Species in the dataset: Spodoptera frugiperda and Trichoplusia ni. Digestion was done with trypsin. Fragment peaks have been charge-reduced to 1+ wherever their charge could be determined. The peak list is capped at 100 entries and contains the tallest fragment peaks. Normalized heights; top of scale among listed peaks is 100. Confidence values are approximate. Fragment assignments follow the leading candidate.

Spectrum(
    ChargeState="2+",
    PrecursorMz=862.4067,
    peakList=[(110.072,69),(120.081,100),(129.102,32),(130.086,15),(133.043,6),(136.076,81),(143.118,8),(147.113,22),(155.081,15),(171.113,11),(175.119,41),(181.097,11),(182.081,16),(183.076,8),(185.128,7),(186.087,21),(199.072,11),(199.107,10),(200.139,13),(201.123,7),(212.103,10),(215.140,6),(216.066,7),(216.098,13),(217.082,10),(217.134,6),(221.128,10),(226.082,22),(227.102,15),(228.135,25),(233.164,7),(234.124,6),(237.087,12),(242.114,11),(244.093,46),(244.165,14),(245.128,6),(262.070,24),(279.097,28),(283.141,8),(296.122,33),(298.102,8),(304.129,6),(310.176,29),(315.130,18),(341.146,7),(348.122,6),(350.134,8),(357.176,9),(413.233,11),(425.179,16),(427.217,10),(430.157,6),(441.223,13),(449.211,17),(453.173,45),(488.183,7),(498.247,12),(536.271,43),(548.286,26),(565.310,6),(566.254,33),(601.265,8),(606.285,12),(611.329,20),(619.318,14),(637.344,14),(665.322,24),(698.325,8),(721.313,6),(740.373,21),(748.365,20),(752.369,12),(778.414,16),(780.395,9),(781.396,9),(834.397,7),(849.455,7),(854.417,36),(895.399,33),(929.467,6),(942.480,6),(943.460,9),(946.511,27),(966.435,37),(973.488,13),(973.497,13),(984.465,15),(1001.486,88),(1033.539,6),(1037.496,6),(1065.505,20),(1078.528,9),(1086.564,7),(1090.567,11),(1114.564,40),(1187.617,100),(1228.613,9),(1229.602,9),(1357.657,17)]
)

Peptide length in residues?
Length: 15 residues.

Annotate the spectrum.
y1 +Y (182.08) | y2 +N (296.12) | b4 (441.22) | b5 +G (498.25) | b6 +L (611.33) | b7 +E (740.37) | b8 +N (854.42) | b9 +F (1001.49) | b10 +I (1114.56) | b11 +N (1228.61) | b12 +E (1357.66) | y2-17 (279.10) | y3-17 (350.13) | y8-18 (966.44) | b9-17 (984.47) | a2 (129.10) | a9 (973.49) | int. NEA (315.13) | int. LEN (357.18) | imm. H (110.07) | imm. F (120.08) | imm. Y (136.08)

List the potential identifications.
1. GVFHGLENFINEANY: very high

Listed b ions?
b4, b5, b6, b7, b8, b9, b10, b11 and b12.

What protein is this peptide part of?
glutamate dehydrogenase [NAD(P)(+)] (LOC118269697, A0A9R0EKK9, Spodoptera frugiperda), residues 267 to 281 (not unique: other genes encoding it, 2).

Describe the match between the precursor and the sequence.
That is an error of -0.8 ppm, since the calculated m/z is 862.4074.

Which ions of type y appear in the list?
y1 and y2.